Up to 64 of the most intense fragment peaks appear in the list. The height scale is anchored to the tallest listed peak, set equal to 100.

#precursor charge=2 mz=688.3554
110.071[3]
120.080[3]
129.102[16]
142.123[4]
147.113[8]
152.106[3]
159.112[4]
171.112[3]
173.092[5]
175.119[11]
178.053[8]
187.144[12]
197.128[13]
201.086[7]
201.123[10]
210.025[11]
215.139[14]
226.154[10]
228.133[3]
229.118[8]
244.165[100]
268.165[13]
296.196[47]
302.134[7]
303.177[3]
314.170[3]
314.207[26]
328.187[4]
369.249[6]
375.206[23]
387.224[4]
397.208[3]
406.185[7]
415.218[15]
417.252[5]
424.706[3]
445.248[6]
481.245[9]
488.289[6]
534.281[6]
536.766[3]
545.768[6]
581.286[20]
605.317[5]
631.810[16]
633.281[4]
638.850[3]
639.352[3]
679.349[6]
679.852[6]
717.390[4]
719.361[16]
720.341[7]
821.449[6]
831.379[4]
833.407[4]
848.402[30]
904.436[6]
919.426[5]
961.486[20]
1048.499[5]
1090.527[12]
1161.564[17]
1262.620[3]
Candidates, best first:
  LTAEIENAKCQR [firm]
Calculated mass: 1374.6925 Da | Precursor mass error: +2.7 ppm | Cleavages seen: 11 of 11 | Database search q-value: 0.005
Annotation: 175.119 = y1; 303.177 = y2; 406.185 = y3; 534.281 = y4; 605.317 = y5; 719.361 = y6; 848.402 = y7; 424.706 = y7 2+; 961.486 = y8; 481.245 = y8 2+; 1090.527 = y9; 545.768 = y9 2+; 1161.564 = y10; 581.286 = y10 2+; 1262.620 = y11; 631.810 = y11 2+; 215.139 = b2; 415.218 = b4; 831.379 = y7-NH3; 536.766 = y9-H2O 2+; 197.128 = b2-H2O; 268.165 = b3-H2O; 397.208 = b4-H2O; 187.144 = a2; 387.224 = a4; 679.349 = prec-H2O 2+; 173.092 = internal-TA; 201.086 = internal-AE; 302.134 = internal-TAE; 314.170 = internal-AEI; 679.852 = prec-H2O 2+ M+1

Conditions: The study's record names Homo sapiens and Mus musculus. The sample was digested using trypsin. What were the spectra measured on? Q Exactive.